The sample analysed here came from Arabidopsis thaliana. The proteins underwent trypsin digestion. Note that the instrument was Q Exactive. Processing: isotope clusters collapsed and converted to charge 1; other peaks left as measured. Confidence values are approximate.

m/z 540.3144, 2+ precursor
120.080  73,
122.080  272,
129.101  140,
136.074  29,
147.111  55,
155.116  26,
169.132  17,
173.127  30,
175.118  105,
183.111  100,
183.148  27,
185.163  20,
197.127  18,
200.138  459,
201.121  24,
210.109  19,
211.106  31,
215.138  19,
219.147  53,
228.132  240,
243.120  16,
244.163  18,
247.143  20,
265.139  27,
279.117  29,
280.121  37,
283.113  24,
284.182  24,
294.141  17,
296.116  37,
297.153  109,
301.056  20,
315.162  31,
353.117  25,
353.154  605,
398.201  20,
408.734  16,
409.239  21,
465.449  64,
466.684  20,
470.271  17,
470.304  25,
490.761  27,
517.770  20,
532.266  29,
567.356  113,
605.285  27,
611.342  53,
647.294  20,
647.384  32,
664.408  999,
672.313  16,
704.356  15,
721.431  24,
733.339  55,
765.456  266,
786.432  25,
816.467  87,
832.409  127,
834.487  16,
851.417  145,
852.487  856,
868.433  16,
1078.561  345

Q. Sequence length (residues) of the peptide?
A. It contains 10 residues.

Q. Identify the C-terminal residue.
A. Arginine, R.

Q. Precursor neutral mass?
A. 1078.614 Da, where the mass equals 2 times (m/z − 1.00728).

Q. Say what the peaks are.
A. y1 +R (175.118), y4 +PVV (470.304), y5 +P (567.356), y5^2 (284.182), y6 +P (664.408), y7 +T (765.456), y8 +S (852.487), b2 +NL (228.132), b3 +S (315.162), y6-17 (647.384), b2-17 (211.106), b3-18 (297.153), b4-18 (398.201), a2 (200.138), internal-PV-28 (169.132), internal-LS-28 (173.127), internal-LS-18 (183.111), internal-PV (197.127), internal-LS (201.121)

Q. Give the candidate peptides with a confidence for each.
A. NLSTPPPVVR (0.99)

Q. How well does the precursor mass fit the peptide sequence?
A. Theoretical m/z = 540.3140, thus error = +0.7 ppm.

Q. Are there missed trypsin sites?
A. Zero.

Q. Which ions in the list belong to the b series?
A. b2 and b3.

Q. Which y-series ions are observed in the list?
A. y1, y4, y5, y6, y7 and y8.